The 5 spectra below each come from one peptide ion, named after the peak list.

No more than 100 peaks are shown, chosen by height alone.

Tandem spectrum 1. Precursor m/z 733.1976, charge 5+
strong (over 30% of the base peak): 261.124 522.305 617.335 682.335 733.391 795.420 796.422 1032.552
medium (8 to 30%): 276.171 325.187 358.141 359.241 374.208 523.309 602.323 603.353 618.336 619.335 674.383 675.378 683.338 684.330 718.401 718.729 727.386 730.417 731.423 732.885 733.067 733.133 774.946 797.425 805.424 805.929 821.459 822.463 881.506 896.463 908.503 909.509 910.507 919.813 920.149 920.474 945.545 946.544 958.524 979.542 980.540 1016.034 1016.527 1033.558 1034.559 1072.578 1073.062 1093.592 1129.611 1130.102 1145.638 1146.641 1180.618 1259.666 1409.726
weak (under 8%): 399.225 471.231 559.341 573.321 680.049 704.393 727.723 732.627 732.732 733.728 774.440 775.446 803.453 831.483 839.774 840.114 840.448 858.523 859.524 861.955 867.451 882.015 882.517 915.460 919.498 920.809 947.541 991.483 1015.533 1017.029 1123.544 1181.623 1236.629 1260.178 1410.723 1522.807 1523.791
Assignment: FKLGLDFPNLPYLIDGAHKITQSNAILC(cam)YIAR
Est. probability: 99%
Other candidates: n/a
Elemental formula: C170H265N43O45S
Theoretical neutral mass: 3660.9490 Da
Intensity explained: 57%
Bond coverage: 18 of 31
Measured neutral mass: 3660.952 Da
Ion assignments: 261.124 = internal PY, 276.171 = b2, 325.187 = internal PNL, 359.241 = y3, 374.208 = internal LPY, 399.225 = internal LGLD, 522.305 = y4, 523.309 = y4 M+1, 573.321 = b10++, 602.323 = internal PYLID, 674.383 = b6, 682.335 = y5, 683.338 = y5 M+1, 795.420 = y6, 796.422 = y6 M+1, 797.425 = y6 M+2, 803.453 = b7-H2O, 821.459 = b7, 822.463 = b7 M+1, 839.774 = y22+++, 840.114 = y22+++ M+1, 840.448 = y22+++ M+2, 908.503 = y7, 909.509 = y7 M+1, 910.507 = y7 M+2, 958.524 = y17++, 979.542 = y8, 980.540 = y8 M+1, 1015.533 = b9-NH3, 1016.034 = y18++, 1016.527 = y18++ M+1, 1017.029 = y18++ M+2, 1032.552 = b9, 1033.558 = b9 M+1, 1034.559 = b9 M+2, 1072.578 = y19++, 1093.592 = y9, 1129.611 = y30+++, 1145.638 = b10, 1146.641 = b10 M+1, 1180.618 = y10, 1181.623 = y10 M+1, 1409.726 = y12, 1410.723 = y12 M+1, 1522.807 = y13

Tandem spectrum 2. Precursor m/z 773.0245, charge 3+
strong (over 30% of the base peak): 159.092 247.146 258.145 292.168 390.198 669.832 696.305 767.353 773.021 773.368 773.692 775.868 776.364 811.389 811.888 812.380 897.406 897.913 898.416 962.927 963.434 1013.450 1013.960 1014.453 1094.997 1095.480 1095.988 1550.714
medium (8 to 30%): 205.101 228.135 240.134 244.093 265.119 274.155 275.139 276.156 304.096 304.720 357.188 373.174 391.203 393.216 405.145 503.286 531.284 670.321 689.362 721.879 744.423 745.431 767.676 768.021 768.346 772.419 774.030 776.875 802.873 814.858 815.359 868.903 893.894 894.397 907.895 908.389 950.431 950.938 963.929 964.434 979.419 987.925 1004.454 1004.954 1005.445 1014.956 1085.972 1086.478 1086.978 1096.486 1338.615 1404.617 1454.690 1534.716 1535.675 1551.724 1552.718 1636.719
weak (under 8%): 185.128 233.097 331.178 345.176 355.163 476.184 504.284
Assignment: KYTMGDAPDYDRSQWLNEK
Est. probability: 99%
Other candidates: n/a
Elemental formula: C101H149N27O34S
Theoretical neutral mass: 2316.0481 Da
Intensity explained: 69%
Bond coverage: 13 of 18
Measured neutral mass: 2316.052 Da
Ion assignments: 159.092 = W immonium, 205.101 = internal TM-CO, 228.135 = internal LN, 233.097 = internal TM, 244.093 = internal NE, 258.145 = y2-H2O, 265.119 = internal YT, 274.155 = b2-H2O, 275.139 = b2-NH3, 276.156 = y2, 292.168 = b2, 304.096 = internal MGD, 373.174 = y3-NH3, 390.198 = y3, 391.203 = y3 M+1, 393.216 = b3, 405.145 = internal TMGD, 503.286 = y4, 669.832 = y10++, 689.362 = y5, 696.305 = b6, 767.353 = b7, 773.021 = precursor+++, 775.868 = y12++, 776.364 = y12++ M+1, 802.873 = y13-NH3++, 811.389 = y13++, 811.888 = y13++ M+1, 814.858 = b14++, 815.359 = b14++ M+1, 868.903 = y14++, 897.406 = y15++, 897.913 = y15++ M+1, 898.416 = y15++ M+2, 907.895 = b15++, 962.927 = y16++, 963.434 = y16++ M+1, 963.929 = y16++ M+2, 964.434 = y16++ M+3, 979.419 = b9, 1004.454 = y17-H2O++, 1004.954 = y17-NH3++, 1013.450 = y17++, 1013.960 = y17++ M+1, 1014.453 = y17++ M+2, 1014.956 = y17++ M+3, 1085.972 = b18++, 1086.478 = b18++ M+1, 1086.978 = b18++ M+2, 1094.997 = y18++, 1550.714 = y12, 1551.724 = y12 M+1, 1552.718 = y12 M+2

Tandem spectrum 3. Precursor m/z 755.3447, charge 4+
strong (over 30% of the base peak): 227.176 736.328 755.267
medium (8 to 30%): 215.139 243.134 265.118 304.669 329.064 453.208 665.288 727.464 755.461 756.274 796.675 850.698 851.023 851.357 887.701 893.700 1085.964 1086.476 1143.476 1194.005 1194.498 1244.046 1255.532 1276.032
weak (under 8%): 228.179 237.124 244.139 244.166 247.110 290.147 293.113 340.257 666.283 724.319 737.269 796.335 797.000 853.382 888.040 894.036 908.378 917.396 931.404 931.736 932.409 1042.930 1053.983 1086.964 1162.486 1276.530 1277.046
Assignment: LLLEYTDSSYEEKKYTM(ox)GDAPDYDR
Est. probability: 99%
Other candidates: n/a
Elemental formula: C132H196N30O49S
Theoretical neutral mass: 3017.3488 Da
Intensity explained: 53%
Bond coverage: 13 of 24
Measured neutral mass: 3017.350 Da
Ion assignments: 215.139 = internal LE-CO, 227.176 = b2, 228.179 = b2 M+1, 237.124 = internal YT-CO, 243.134 = internal LE, 244.139 = internal LE M+1, 247.110 = internal YT-H2O, 265.118 = internal YT, 290.147 = y2, 293.113 = internal EY, 340.257 = b3, 453.208 = y3, 665.288 = y5, 724.319 = y12++, 736.328 = y6, 796.335 = y20+++, 796.675 = y20+++ M+1, 850.698 = y21+++, 893.700 = y22+++, 894.036 = y22+++ M+1, 908.378 = y8, 917.396 = y15++, 931.404 = y23+++, 931.736 = y23+++ M+1, 1085.964 = y18++, 1143.476 = y19++, 1194.005 = y20++, 1194.498 = y20++ M+1, 1255.532 = y11-CH4SO

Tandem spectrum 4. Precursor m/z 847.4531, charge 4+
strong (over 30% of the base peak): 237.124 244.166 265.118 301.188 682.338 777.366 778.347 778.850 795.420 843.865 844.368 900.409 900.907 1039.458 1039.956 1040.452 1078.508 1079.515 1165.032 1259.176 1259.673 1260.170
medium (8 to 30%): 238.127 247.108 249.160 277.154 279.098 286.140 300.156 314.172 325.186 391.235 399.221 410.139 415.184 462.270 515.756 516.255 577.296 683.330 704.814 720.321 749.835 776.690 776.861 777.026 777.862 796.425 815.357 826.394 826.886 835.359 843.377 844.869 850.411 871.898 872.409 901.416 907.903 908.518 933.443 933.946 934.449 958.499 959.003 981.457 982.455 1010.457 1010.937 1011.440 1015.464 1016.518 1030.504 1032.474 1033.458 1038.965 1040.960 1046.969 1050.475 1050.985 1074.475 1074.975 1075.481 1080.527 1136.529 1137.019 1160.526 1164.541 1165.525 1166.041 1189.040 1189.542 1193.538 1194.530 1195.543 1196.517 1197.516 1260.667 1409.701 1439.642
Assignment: LGLDFPNLPYLIDGAHKITQSNAILC(cam)YIAR
Est. probability: 90%
Other candidates: n/a
Elemental formula: C155H244N40O43S
Theoretical neutral mass: 3385.7857 Da
Intensity explained: 14%
Bond coverage: 7 of 29
Measured neutral mass: 3385.783 Da
Ion assignments: 399.221 = b4, 682.338 = y5, 795.420 = y6, 796.425 = y6 M+1, 908.518 = y7, 958.499 = y17++, 959.003 = y17++ M+1, 1259.176 = y22++, 1259.673 = y22++ M+1, 1260.170 = y22++ M+2, 1260.667 = y22++ M+3, 1409.701 = y12

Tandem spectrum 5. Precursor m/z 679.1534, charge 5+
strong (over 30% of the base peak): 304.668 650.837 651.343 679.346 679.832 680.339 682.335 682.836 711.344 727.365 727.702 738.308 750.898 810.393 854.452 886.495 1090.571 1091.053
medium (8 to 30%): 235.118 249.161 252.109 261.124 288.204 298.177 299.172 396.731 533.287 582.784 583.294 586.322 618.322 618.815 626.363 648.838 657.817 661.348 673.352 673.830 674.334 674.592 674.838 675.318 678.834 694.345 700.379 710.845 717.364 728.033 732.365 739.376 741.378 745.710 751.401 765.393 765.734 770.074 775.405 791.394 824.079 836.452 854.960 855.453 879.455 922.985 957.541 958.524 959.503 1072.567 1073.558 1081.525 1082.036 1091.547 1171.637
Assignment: NHEEEVKGLQAQIASSGLTVEVDAPKSQDLAK
Est. probability: 90%
Other candidates: n/a
Elemental formula: C144H239N41O53
Theoretical neutral mass: 3390.7267 Da
Intensity explained: 32%
Bond coverage: 14 of 31
Organism: Homo sapiens
Measured neutral mass: 3390.731 Da
Ion assignments: 252.109 = b2, 299.172 = internal GLQ, 582.784 = b10++, 586.322 = y11++, 650.837 = y12++, 651.343 = y12++ M+1, 661.348 = y6, 673.830 = b12-NH3++, 674.334 = b12-NH3++ M+1, 674.838 = b12-NH3++ M+2, 682.335 = b12++, 682.836 = b12++ M+1, 700.379 = y13++, 738.308 = b6, 750.898 = y14++, 751.401 = y14++ M+1, 765.393 = b14-H2O++, 879.455 = y17++, 886.495 = y8, 922.985 = y18++, 957.541 = y9, 1072.567 = y10, 1171.637 = y11

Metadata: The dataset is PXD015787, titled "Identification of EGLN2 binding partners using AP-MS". The sample was sourced from Homo sapiens. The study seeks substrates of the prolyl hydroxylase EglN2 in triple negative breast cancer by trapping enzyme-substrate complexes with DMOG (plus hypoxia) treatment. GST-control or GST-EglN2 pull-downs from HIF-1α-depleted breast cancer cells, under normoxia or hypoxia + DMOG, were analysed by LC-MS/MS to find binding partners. The proteins underwent trypsin digestion. Fragmentation by HCD; spectra measured on Q Exactive.